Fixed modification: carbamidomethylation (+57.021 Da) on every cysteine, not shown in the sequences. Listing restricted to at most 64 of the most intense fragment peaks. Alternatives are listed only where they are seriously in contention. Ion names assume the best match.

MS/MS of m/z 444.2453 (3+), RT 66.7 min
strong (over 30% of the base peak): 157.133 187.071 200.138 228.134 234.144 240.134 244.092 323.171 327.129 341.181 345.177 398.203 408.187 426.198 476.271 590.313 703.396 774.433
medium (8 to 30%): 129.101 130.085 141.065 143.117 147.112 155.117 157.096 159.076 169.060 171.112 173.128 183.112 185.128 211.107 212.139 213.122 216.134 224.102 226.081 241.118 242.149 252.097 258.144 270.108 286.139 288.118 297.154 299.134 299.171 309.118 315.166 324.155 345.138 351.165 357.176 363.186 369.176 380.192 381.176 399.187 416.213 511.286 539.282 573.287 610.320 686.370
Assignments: y1 +K = 147.112; y2 +S = 234.144; y3 +E = 363.186; y4 +L = 476.271; y5 +N = 590.313; y6 +L = 703.396; y7 +A = 774.433; b2 +EG = 187.071; b3 +T = 288.118; y1-H2O = 129.101; y1-NH3 = 130.085; y2-H2O = 216.134; y3-H2O = 345.177; y5-NH3 = 573.287; y6-NH3 = 686.370; b2-H2O = 169.060; b3-H2O = 270.108; b4-H2O = 369.176; b5-H2O = 426.198; b6-H2O = 539.282; b7-H2O = 610.320; a2 = 159.076; GI-CO internal = 143.117; VG internal = 157.096; IA-CO internal = 157.133; GI internal = 171.112; IA internal = 185.128; LN-CO internal = 200.138; LN internal = 228.134; GTV-H2O internal = 240.134; GIA internal = 242.149; GTV internal = 258.144; ALN internal = 299.171; GTVG internal = 315.166; NLE internal = 357.176
Call: EGTVGIALNLESK
How sure: near certain
Runners-up: none
Mods: none
Elemental formula: C57H99N15O21
Monoisotopic mass: 1329.7140 Da
Mass error: +0.1 ppm
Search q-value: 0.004

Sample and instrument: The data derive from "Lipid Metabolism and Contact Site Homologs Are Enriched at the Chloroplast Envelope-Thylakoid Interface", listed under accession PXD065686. The biological source of the sample is Lathyrus oleraceus. The protein sample was treated with trypsin for digestion. Instrument used: Orbitrap Eclipse.